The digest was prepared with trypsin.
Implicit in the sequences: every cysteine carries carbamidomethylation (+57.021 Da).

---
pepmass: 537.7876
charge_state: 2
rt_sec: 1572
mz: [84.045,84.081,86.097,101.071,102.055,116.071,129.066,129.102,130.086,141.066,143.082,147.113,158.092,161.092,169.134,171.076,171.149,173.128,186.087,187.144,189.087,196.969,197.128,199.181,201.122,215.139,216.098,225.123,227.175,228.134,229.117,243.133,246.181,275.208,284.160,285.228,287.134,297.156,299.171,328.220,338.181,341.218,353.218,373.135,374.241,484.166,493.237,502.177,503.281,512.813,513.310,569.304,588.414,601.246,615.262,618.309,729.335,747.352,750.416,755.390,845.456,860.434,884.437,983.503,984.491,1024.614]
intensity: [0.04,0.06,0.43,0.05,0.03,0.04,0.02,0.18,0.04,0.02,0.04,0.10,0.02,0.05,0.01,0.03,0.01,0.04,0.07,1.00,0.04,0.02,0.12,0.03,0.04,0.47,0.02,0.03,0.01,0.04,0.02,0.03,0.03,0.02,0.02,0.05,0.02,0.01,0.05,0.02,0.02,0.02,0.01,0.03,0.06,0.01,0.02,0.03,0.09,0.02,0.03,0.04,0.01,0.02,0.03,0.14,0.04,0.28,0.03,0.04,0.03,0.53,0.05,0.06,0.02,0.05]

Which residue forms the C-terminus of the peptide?
It is lysine (K).

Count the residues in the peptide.
The peptide is 10 residues long.

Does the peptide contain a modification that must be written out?
None.

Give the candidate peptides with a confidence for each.
TLIEDEGAVK
Confidence: 0.99
Close rivals: none

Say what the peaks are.
147.113	y(1)
246.181	y(2)
374.241	y(4)
503.281	y(5)
618.309	y(6)
747.352	y(7)
860.434	y(8)
215.139	b(2)
328.220	b(3)
129.102	y(1)-H2O
130.086	y(1)-NH3
729.335	y(7)-H2O
197.128	b(2)-H2O
187.144	a(2)
101.071	int GA-CO
129.066	int GA
199.181	int LI-CO
225.123	int IE-H2O
227.175	int LI
228.134	int GAV
243.133	int IE
373.135	int DEGA
84.045	Imm-E-H2O
84.081	Imm-K-NH3
86.097	Imm-L/I
102.055	Imm-E

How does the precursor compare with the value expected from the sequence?
Against the calculated m/z of 537.7875, the error is +0.2 ppm.

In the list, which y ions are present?
y1, y2, y4, y5, y6, y7 and y8.

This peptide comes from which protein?
Uncharacterized protein (SMACR_01089, A0A8S8ZFK4), residues 629 to 638.